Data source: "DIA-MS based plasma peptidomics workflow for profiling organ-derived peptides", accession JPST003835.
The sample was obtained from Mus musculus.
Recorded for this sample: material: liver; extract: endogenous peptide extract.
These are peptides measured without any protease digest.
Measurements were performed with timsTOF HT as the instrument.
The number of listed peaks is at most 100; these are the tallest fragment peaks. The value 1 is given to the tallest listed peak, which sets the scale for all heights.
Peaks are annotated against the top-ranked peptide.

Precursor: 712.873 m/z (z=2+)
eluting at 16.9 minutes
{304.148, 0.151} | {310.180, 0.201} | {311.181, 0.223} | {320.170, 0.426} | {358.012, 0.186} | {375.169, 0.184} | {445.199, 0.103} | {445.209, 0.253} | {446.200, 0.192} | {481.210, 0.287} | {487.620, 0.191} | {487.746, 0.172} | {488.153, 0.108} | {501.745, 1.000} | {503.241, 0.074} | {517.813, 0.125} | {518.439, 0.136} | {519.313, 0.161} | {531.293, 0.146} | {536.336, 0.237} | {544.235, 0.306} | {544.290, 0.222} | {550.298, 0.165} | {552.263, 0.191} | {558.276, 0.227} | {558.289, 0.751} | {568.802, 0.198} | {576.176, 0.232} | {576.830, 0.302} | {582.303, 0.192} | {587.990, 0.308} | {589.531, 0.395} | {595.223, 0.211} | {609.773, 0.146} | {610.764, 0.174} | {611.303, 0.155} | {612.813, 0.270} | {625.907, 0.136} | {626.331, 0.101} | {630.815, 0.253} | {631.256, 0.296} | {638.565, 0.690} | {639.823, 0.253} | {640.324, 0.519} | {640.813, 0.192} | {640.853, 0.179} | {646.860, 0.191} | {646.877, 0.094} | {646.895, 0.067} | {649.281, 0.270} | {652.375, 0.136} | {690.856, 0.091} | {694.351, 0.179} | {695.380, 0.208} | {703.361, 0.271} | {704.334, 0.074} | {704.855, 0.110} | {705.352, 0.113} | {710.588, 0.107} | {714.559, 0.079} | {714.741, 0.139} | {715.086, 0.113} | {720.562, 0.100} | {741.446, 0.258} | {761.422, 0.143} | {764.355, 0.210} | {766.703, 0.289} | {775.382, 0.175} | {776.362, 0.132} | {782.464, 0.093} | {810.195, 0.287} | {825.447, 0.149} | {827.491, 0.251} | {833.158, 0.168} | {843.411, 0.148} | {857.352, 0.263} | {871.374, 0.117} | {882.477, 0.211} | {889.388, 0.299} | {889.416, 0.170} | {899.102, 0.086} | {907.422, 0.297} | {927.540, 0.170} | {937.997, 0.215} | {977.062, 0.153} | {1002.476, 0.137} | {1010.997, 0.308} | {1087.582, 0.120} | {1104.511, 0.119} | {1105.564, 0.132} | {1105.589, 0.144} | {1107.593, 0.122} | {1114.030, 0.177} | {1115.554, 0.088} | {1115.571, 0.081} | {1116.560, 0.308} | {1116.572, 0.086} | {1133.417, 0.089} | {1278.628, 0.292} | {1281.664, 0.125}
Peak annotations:
mz,ion
310.180,y2
311.181,int RPG
320.170,b2
445.199,b7 2+
501.745,b8 2+
519.313,y4-NH3
536.336,y4
544.290,y9-H2O 2+
558.289,b9 2+
611.303,b5
630.815,b10-H2O 2+
639.823,b10 2+
871.374,b7-H2O
889.388,b7
1002.476,b8
1105.564,y9
1115.571,b9
1116.572,b9 13C
1278.628,b10
Proposed sequence: YRPGHYDILYK [99%]
Calculated monoisotopic mass: 1423.7248 Da
Explained intensity: 25%
Bonds covered: 6 of 10
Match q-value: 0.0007
Protein match: Ubiquitin thioesterase OTUB1 (Otub1, Q7TQI3)
Protein's organism: Mus musculus
Neutral mass: 1423.731 Da